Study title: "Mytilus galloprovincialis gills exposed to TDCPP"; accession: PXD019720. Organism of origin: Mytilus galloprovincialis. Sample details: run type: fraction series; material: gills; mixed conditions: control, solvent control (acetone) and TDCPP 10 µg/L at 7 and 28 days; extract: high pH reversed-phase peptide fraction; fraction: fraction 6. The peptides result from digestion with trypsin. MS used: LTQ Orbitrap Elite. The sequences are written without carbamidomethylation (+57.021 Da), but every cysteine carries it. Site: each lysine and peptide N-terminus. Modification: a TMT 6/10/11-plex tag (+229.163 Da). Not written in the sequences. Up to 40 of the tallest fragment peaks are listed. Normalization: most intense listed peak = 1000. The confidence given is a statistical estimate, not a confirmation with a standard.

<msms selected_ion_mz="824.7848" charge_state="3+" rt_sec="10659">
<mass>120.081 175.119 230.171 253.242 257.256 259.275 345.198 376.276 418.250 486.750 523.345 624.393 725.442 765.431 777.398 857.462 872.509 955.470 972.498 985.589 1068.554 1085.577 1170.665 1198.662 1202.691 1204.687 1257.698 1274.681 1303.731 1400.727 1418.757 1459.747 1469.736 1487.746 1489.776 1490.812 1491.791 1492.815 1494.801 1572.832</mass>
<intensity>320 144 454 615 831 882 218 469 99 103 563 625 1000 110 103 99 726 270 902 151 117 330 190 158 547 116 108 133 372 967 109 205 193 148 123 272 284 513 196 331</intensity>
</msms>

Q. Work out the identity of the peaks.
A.
120.081  immonium F
230.171  whole tag
376.276  y1
486.750  b7++
523.345  y2
624.393  y3
725.442  y4
857.462  b6
872.509  y5
955.470  b7-NH3
972.498  b7
985.589  y6
1068.554  b8-NH3
1085.577  b8
1170.665  a9
1198.662  b9
1274.681  y9
1400.727  b11
1469.736  b12-H2O
1487.746  b12

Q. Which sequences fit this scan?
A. TRPSADDILSDSLFTTFK, 0.99

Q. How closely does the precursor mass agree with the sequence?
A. Taking 824.7844 as the calculated m/z, the error equals +0.5 ppm.

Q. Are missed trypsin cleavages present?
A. No site was missed.